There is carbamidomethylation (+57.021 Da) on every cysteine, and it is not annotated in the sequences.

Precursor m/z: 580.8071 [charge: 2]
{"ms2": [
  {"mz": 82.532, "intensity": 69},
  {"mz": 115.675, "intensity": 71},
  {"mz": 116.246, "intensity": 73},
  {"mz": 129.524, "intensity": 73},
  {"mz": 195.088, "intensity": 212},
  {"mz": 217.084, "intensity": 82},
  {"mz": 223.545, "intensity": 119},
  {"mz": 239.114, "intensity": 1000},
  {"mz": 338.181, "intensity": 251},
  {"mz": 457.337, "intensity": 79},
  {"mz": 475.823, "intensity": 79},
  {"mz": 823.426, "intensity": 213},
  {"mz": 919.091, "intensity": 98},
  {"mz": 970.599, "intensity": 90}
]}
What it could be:
  THVFTLETGR (tentative, 60%)
Precursor neutral mass: 1159.600 Da
Annotated peaks: y7 at 823.426, b2 at 239.114, b3 at 338.181

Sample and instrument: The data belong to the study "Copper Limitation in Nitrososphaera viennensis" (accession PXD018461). The sample originates from Nitrososphaera viennensis EN76. Digestion of the proteins employed trypsin. MS used: Q Exactive Plus. Processing: isotope clusters collapsed and converted to charge 1; other peaks left as measured.